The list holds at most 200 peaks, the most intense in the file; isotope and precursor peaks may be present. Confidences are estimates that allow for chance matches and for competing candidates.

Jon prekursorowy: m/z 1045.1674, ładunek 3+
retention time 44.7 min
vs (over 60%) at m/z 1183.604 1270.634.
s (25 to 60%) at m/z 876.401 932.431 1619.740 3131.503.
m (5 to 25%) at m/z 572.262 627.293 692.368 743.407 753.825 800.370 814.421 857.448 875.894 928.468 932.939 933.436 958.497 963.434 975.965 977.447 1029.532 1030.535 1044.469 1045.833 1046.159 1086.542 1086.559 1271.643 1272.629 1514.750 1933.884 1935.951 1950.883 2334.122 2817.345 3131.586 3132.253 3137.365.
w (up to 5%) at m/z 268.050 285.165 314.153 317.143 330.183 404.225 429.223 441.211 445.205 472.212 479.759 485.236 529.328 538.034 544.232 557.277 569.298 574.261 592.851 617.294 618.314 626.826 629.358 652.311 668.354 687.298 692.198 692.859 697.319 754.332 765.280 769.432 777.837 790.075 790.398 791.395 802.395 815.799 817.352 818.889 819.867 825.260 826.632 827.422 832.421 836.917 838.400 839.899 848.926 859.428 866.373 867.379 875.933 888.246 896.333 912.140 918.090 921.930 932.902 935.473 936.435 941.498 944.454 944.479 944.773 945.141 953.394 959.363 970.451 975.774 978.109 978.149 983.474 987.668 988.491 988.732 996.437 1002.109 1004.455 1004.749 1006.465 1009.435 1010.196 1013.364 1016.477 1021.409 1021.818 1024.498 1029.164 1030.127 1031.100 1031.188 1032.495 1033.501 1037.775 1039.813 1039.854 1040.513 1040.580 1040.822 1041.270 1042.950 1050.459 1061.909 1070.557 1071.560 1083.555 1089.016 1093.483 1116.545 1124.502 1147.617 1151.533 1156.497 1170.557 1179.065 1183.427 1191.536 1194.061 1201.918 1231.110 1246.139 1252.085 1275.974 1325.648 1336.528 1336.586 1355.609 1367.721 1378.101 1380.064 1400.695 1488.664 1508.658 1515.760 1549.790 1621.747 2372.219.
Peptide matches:
1. STQPASDIYEDEGILMISPGATNPELTQR, probability 0.99
Formula: C133H213N35O50S
Calculated mass: 3132.4921 Da
Precursor mass error: -3.7 ppm
Share of listed intensity explained: 42%
Bonds covered: 18 of 28
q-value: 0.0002
Protein: Leucine-specific-binding protein (livK, P04816)
Species: Escherichia coli
Residues whose order the peaks leave open: S1-Q3, P4-A5, E10-E12, G13-I14, P24-L26, T27-R29
Peaks accounted for: 404.23 -> y3+ +TQR, 743.41 -> y6+ +PEL, 857.45 -> y7+ +N, 429.22 -> y7++, 958.50 -> y8+ +T, 479.76 -> y8++, 1029.53 -> y9+ +A, 1086.56 -> y10+ +G, 1183.60 -> y11+ +P, 1270.63 -> y12+ +S, 692.37 -> y13++ +I, 1514.75 -> y14+ +M, 814.42 -> y15++ +L, 2334.12 -> y21+, 2817.35 -> y26+, 317.14 -> b3+ +STQ, 485.24 -> b5+ +PA, 572.26 -> b6+ +S, 687.30 -> b7+ +D, 800.37 -> b8+ +I, 963.43 -> b9+ +Y, 1336.53 -> b12+ +EDE, 1619.74 -> b15+ +GIL, 1950.88 -> b18+ +MIS, 285.17 -> y2-H2O+, 626.83 -> y12-H2O++, 1272.63 -> y23-H2O++, 1488.66 -> b14-H2O+, 1933.88 -> b18-NH3+, 441.21 -> int. PGATN, 1030.54 -> y9+ isotope, 1271.64 -> y12+ isotope, 1515.76 -> y14+ isotope

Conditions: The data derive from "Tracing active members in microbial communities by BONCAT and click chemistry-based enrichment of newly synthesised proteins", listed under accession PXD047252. The study's record names Saccharomyces cerevisiae and Escherichia coli str. K-12 substr. W3110. The protease used was trypsin. MS used: Bruker Daltonics timsTOF series.